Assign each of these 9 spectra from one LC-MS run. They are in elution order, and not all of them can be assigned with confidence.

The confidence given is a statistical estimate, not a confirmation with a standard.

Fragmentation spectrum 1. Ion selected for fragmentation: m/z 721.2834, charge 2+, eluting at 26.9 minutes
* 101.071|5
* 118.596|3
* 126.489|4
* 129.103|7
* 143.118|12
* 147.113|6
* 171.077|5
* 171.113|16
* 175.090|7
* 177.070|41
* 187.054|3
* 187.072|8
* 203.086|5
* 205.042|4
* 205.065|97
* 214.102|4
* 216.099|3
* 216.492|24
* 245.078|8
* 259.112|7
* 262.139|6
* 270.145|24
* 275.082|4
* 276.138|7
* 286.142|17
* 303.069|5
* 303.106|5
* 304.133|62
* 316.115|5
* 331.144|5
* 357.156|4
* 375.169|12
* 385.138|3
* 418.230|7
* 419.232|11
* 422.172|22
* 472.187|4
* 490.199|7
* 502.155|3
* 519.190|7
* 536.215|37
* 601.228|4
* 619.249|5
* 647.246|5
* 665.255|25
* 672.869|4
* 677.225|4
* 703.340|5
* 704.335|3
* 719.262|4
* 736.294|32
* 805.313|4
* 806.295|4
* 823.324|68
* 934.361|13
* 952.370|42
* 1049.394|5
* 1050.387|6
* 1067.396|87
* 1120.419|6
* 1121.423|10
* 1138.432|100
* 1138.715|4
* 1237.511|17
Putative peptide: unassigned

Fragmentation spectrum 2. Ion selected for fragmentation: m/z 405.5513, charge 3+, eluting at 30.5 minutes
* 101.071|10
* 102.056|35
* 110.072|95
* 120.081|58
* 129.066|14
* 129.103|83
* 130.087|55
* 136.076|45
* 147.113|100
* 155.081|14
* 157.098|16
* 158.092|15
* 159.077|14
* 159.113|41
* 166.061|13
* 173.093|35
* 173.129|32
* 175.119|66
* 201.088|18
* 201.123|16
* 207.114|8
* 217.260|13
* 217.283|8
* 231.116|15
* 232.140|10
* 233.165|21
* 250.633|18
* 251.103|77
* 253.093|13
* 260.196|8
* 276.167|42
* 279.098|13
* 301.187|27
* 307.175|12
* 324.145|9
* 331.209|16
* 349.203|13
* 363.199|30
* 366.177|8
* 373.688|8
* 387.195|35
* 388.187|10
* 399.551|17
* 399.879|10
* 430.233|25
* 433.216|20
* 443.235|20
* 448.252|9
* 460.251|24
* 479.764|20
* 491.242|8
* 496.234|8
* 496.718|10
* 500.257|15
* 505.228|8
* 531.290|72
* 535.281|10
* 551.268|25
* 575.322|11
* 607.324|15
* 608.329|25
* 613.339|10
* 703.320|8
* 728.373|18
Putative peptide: QQVLDRYHR
Assignment confidence: low, 60%
Other possibilities: something unlisted, low, 40%
Fragment annotation:
a1+: 101.071
H immonium: 110.072
Y immonium: 136.076
y1-NH3+: 158.092
y1+: 175.119
y5++: 373.688
precursor-H2O+++: 399.551
precursor-NH3+++: 399.879
y6++: 430.233
b7-H2O++: 443.235
y7++: 479.764
y8-NH3++: 535.281
y5-H2O+: 728.373

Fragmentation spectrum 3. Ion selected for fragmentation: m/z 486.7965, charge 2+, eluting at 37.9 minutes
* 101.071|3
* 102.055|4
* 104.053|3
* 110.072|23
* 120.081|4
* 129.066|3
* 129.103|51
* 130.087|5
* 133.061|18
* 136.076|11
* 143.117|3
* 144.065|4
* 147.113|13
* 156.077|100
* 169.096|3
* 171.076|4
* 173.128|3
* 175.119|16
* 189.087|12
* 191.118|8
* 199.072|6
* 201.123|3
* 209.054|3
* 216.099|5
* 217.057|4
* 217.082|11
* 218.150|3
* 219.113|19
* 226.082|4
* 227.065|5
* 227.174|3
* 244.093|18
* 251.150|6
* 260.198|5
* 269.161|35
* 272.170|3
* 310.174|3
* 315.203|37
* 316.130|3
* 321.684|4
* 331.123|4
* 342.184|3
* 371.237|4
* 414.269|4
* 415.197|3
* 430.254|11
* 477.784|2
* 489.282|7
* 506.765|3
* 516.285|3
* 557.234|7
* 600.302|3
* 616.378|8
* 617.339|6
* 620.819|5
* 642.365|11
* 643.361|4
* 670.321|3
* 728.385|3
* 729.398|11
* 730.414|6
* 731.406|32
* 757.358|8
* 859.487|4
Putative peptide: IKDTVLQR
Assignment confidence: medium, 65%
Other possibilities: LGSRADLIK, very low, 5%; something unlisted, very low, 30%
Fragment annotation, assuming the first:
Q immonium: 101.071
y1+: 175.119
y7++: 430.254
y5+: 616.378
y6+: 731.406

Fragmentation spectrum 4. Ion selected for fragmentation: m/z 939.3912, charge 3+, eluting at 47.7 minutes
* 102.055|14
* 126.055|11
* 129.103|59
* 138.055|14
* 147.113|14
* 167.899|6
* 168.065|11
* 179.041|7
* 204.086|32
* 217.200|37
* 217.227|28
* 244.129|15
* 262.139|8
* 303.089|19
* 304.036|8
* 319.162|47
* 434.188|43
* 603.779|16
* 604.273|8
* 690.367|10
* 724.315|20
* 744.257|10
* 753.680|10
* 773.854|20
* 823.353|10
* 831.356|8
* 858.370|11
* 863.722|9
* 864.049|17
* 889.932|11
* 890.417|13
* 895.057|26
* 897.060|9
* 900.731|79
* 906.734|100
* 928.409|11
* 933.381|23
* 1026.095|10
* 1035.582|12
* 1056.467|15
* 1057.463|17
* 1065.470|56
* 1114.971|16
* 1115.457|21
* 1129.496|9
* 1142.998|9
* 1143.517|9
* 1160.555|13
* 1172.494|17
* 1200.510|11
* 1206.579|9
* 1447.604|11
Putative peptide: not identified

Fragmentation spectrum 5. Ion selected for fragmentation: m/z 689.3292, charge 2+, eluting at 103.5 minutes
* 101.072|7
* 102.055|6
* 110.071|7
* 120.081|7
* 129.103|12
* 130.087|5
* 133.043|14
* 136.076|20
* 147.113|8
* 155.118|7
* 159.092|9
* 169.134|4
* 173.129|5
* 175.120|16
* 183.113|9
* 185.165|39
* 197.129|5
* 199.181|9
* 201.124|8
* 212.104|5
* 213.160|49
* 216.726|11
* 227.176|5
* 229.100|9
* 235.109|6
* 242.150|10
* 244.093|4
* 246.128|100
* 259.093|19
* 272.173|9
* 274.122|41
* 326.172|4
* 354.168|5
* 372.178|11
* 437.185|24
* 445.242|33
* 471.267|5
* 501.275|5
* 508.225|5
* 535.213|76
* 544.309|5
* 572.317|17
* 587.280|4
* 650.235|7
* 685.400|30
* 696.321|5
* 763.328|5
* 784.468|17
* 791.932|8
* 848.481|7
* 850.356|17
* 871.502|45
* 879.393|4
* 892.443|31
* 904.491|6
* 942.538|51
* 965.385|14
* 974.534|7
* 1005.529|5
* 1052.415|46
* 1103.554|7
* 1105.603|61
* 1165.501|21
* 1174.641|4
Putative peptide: unidentified
Several fragments fit a peptide of similar m/z: C[Carbamidomethyl]LYASVLTAQPR [z=2] - y1+ 175.120, y2+ 272.173, b2+ 274.122, b3+ 437.185, y4+ 471.267, b4+ 508.225, y5+ 572.317, y6+ 685.400, y7+ 784.468, y8+ 871.502, y9+ 942.538, y10+ 1105.603

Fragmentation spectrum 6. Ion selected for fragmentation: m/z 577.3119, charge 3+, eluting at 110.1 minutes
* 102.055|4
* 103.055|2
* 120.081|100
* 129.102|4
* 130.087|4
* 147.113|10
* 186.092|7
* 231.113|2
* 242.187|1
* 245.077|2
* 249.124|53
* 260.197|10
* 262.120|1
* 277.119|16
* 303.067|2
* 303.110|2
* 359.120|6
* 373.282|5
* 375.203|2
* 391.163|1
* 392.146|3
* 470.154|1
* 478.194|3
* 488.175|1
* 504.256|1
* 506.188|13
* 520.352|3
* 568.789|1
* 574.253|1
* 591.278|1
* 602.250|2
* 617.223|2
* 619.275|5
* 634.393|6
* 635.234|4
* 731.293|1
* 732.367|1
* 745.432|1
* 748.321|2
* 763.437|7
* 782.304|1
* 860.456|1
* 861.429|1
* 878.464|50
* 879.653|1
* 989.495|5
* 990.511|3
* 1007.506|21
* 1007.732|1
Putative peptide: unknown
Several fragments fit a peptide of similar m/z: FEDENFILK [z=2] - y1+ 147.113, y2+ 260.197, b2+ 277.119, y3+ 373.282, b3+ 392.146, y4+ 520.352, y5+ 634.393, b5+ 635.234, y6+ 763.437, b6+ 782.304, y7+ 878.464, y8+ 1007.506

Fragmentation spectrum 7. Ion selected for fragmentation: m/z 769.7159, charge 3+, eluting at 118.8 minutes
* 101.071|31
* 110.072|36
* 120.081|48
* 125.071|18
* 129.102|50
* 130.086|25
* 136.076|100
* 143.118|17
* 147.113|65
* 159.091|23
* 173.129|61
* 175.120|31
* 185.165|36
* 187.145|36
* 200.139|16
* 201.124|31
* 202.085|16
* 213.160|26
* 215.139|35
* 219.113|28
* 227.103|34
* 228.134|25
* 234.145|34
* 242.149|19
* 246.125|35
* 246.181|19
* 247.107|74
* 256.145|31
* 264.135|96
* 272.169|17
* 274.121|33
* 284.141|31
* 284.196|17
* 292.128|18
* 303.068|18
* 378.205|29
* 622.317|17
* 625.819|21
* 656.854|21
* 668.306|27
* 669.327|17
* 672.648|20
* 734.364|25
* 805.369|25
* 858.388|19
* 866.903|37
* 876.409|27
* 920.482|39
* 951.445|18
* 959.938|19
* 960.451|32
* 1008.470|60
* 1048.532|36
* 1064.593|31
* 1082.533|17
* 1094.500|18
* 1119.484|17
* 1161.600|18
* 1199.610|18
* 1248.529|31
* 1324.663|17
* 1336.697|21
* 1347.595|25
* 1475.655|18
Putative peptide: unknown
Several fragments fit a peptide of similar m/z: QYPWGTVQVENEAHC[Carbamidomethyl]DFVK [z=3] - y1+ 147.113, y2+ 246.181, b2+ 292.128, y5+ 668.306, y6+ 805.369, y7+ 876.409, b8+ 960.451, y9+ 1119.484, y10+ 1248.529, y11+ 1347.595, y12+ 1475.655

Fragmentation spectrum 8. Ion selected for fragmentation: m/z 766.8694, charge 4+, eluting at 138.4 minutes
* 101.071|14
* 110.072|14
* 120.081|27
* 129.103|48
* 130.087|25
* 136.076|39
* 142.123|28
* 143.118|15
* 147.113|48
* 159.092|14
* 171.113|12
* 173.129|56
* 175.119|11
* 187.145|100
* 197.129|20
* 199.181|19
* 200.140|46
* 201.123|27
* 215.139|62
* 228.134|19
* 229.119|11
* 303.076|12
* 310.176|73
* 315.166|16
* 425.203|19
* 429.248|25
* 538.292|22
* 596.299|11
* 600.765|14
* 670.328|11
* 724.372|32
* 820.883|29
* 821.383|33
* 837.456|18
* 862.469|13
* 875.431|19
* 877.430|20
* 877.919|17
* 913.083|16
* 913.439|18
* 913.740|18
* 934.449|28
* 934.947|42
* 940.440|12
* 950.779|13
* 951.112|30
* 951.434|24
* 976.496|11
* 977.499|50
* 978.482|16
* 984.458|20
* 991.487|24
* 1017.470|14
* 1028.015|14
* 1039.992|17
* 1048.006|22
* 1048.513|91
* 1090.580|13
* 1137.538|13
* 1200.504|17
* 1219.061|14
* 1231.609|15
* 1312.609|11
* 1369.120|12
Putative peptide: not identified

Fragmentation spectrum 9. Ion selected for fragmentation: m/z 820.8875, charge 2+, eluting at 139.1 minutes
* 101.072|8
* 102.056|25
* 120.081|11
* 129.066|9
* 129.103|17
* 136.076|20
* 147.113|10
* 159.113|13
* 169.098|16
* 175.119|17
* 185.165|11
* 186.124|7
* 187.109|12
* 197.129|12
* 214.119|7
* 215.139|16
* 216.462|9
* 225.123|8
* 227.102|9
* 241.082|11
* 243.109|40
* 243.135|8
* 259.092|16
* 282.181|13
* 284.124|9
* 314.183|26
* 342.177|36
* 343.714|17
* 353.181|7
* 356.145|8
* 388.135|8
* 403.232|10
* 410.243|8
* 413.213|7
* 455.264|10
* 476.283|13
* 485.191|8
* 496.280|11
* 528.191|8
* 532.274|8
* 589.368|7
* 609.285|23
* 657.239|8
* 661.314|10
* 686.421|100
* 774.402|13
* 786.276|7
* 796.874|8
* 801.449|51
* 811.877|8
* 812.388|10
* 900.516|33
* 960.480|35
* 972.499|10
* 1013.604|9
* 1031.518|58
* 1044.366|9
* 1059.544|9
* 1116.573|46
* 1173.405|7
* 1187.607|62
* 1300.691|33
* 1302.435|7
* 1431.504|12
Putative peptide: unassigned

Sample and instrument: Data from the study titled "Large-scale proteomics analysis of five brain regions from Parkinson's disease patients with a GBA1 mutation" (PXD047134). Material from Homo sapiens was analysed. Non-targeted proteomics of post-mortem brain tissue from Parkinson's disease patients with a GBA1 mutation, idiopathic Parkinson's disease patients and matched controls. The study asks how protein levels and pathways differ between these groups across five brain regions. Recorded for this sample: material: brain tissue; clinical group: idiopathic Parkinson's disease. Peptides were generated by digestion with trypsin. Fragmentation was carried out by HCD, with Q Exactive HF as the instrument.